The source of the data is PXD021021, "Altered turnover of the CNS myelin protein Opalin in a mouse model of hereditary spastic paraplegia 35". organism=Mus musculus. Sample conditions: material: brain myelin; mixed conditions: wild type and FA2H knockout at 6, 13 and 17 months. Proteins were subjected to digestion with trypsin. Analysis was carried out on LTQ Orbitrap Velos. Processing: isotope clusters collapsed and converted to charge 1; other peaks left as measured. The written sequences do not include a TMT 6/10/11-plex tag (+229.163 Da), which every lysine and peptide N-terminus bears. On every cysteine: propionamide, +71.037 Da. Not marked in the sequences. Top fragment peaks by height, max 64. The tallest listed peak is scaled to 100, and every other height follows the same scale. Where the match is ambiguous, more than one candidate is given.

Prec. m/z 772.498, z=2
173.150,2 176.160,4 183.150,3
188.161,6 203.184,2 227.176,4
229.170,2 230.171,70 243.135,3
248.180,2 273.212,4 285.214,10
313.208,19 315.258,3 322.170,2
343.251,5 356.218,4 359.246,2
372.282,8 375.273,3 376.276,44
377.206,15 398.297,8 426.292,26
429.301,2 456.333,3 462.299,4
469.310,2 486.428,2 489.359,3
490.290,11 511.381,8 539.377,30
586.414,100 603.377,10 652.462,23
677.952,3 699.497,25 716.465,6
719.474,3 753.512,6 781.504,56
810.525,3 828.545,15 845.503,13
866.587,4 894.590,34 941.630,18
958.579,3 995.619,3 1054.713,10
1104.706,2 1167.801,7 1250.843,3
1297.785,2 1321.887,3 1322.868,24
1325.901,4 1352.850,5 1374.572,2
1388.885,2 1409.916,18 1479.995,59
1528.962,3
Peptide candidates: {"M(+15.99)LLLELPIK": 0.99}
PTMs: oxidation on M1 | Molecular formula: C67[13C]8H132N12[15N]2O17S | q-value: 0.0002 | Observed mass: 1542.981 Da | Order taken from the database: none
Fragment assignments: 586.414 [y3], 230.171 [whole tag], 781.504 [b5-CH4SO], 376.276 [y1], 894.590 [b6-CH4SO], 539.377 [b3-CH4SO], 426.292 [b2-CH4SO], 699.497 [y4], 652.462 [b4-CH4SO], 941.630 [y6], 828.545 [y5], 377.206 [b1], 845.503 [b5], 490.290 [b2], 603.377 [b3], 1054.713 [y7], 1167.801 [y8], 716.465 [b4], 356.218 [internal LLE], 462.299 [a2], 489.359 [y2], 958.579 [b6], 810.525 [y5-H2O], 359.246 [y1-NH3]